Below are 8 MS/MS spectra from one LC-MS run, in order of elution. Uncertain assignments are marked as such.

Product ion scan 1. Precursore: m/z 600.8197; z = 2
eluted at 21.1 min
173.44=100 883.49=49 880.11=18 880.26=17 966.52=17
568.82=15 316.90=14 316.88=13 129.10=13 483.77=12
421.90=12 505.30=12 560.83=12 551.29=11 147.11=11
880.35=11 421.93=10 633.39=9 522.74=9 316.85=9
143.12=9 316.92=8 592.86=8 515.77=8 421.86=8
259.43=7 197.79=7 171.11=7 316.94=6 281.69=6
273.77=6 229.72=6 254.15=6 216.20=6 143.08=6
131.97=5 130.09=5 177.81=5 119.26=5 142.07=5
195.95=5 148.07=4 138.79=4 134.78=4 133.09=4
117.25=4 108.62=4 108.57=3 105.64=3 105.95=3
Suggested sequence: VAM[Oxidation]SYKGSTLK
Confidence in the match: secure, 98%
Measured neutral mass: 1199.625 Da
Order not fixed by the main ion series: S4-Y5, G7-L10
Peak assignments: y8 (883.49) | y9-CH4SO (966.52) | prec-CH4SO²⁺ (568.82) | y1-H2O (129.10) | y9-CH4SO²⁺ (483.77) | y5 (505.30) | y10²⁺ (551.29) | y1 (147.11) | y6 (633.39) | a2 (143.12) | y9²⁺ (515.77) | b2 (171.11) | b3-CH4SO (254.15) | y1-NH3 (130.09)

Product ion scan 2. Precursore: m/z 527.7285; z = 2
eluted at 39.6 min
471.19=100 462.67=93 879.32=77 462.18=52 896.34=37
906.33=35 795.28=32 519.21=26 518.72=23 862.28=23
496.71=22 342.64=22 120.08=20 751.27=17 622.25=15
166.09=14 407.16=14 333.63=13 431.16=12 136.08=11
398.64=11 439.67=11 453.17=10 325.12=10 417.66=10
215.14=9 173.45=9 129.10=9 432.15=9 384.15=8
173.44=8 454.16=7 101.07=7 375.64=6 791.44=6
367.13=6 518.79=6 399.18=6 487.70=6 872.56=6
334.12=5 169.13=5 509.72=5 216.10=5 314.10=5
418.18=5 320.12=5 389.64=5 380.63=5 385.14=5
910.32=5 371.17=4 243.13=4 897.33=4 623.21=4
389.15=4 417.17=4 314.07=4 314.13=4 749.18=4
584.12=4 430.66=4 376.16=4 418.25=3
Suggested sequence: no peptide assigned
Measured neutral mass: 1053.442 Da

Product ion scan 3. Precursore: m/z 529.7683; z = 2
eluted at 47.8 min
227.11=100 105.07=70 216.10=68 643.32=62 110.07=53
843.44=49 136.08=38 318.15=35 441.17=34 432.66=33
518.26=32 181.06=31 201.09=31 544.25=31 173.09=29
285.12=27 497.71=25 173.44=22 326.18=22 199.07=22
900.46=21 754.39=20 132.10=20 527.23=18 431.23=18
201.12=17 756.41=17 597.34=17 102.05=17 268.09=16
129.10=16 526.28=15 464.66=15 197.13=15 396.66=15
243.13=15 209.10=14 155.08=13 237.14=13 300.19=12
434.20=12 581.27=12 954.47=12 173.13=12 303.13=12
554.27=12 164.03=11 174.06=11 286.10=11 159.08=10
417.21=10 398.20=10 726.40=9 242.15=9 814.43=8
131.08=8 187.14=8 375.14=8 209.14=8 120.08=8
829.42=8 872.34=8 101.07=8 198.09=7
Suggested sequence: no peptide assigned
Measured neutral mass: 1057.522 Da

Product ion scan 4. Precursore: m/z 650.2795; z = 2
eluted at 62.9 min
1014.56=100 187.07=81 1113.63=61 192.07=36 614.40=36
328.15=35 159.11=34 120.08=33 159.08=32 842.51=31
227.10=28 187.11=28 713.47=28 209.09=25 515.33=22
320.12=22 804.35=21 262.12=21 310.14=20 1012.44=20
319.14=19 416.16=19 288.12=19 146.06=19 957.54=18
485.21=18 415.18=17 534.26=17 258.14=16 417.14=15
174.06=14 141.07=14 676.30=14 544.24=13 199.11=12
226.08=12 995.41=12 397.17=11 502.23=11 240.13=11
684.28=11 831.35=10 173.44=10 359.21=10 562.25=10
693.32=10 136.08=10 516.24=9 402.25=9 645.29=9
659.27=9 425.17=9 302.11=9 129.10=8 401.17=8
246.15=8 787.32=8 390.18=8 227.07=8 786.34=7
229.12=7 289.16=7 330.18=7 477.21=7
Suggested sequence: unidentified
Measured neutral mass: 1298.544 Da
A peptide near this m/z would explain some peaks: SVVGDEVVLINR, charge 2, m/z 650.37; its peaks: b2 (187.11) | y2 (289.16) | y3 (402.25) | y4 (515.33) | y5 (614.40) | y6 (713.47) | y7 (842.51) | y8 (957.54) | y9 (1014.56) | y10 (1113.63)

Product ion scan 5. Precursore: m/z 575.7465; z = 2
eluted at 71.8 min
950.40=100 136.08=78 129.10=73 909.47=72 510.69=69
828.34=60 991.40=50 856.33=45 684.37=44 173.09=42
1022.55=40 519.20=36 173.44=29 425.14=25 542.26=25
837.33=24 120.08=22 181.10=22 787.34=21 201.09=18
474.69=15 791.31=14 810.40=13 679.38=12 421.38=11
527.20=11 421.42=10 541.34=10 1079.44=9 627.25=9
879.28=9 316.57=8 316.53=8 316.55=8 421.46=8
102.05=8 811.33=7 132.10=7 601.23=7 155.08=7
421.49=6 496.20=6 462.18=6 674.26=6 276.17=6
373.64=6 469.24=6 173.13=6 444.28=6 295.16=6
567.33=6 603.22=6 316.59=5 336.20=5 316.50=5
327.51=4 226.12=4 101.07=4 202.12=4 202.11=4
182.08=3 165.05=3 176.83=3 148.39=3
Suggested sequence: unknown
Measured neutral mass: 1149.478 Da

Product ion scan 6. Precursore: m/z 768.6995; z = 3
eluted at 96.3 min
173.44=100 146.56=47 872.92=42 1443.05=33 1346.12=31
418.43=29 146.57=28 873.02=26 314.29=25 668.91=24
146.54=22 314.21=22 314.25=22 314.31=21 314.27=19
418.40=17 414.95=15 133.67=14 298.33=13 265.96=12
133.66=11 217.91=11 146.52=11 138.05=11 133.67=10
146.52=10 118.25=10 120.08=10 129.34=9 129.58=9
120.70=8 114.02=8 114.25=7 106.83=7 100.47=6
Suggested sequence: no reliable match
Measured neutral mass: 2303.077 Da

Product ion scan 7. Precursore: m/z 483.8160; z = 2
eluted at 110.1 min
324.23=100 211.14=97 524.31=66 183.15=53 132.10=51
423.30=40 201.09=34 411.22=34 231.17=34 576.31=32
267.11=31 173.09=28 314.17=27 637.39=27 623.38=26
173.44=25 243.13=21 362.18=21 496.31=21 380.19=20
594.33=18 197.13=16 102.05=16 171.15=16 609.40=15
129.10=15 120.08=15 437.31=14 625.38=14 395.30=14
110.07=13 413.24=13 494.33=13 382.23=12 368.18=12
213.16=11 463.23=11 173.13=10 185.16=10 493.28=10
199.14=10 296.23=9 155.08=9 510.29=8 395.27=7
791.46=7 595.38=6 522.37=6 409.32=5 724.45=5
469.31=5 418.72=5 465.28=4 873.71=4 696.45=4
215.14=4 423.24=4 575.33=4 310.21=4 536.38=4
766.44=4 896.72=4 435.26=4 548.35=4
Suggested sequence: AELPIIVVL
Confidence in the match: secure, 98%
Measured neutral mass: 965.617 Da
Order not fixed by the main ion series: A1-E2
Peak assignments: LPI internal (324.23) | b5 (524.31) | y1 (132.10) | PIIV internal (423.30) | b2 (201.09) | b4 (411.22) | y2 (231.17) | a2 (173.09) | b3 (314.17) | b6 (637.39) | a5 (496.31) | imm E (102.05) | a6 (609.40) | LPII internal (437.31) | y2-H2O (213.16) | PIIVV internal (522.37)

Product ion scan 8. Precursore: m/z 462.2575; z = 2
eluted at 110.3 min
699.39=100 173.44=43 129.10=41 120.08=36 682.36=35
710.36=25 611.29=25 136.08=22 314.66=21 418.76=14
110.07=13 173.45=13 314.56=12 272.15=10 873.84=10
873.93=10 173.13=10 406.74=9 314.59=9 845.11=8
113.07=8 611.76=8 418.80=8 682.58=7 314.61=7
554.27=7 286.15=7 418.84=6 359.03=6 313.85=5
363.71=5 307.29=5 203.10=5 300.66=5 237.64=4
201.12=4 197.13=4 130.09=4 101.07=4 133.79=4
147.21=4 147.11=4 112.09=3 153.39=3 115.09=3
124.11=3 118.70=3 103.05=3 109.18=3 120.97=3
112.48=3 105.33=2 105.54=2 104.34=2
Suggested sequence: no peptide assigned
Measured neutral mass: 922.500 Da

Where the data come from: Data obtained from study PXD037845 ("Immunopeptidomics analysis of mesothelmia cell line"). Taxon: Homo sapiens. Cryomilled cells lysed in IGEPAL buffer; HLA-I complexes captured with W6/32 antibody, eluted with 10% acetic acid, RP-HPLC fractionated into 48 fractions concatenated to 10; nanoLC C18 Orbitrap Fusion DDA, HCD, no enzyme. No digest: the peptides were measured without adding a protease. Spectrometer: Orbitrap Fusion.